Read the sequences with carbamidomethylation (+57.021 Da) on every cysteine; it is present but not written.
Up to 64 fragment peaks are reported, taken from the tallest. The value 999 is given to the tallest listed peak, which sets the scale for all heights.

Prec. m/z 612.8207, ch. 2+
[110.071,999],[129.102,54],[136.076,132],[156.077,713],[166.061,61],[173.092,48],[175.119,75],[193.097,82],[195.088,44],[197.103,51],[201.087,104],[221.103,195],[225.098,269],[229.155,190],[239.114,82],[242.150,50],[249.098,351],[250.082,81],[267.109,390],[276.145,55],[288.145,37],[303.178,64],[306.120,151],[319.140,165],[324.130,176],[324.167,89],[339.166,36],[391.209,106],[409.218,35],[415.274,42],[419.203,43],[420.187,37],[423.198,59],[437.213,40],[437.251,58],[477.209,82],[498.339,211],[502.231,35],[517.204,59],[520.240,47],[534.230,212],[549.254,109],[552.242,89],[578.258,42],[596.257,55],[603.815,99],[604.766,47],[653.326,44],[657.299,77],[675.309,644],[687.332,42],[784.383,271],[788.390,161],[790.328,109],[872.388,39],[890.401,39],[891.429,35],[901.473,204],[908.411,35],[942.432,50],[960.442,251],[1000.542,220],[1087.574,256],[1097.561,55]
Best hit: HSVLLGGEEQR
Assignment confidence: 99%
Mods: none
Chemical formula: C51H85N17O18
Theoretical neutral mass: 1223.6258 Da
Error: +0.8 ppm
Explained intensity: 37%
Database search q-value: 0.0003
Source protein: Retinal guanylyl cyclase 1 (GUCY2D, P55203)
Interpreted peaks:
- imm. H, 110.071
- y1+, 175.119
- a2+, 197.103
- b2+, 225.098
- y2+, 303.178
- b3+, 324.167
- b4+, 437.251
- p-H2O++, 603.815
- y6-H2O+, 657.299
- y6+, 675.309
- y7+, 788.390
- y8+, 901.473
- y9+, 1000.542
- y10+, 1087.574

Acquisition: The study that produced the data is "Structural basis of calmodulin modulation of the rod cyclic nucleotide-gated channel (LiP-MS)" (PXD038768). The origin of the sample is Bos taurus. Recorded for this sample: material: rod outer segment membranes. Proteins were subjected to digestion with trypsin. Instrument: Orbitrap Exploris 480 (fragmentation by HCD).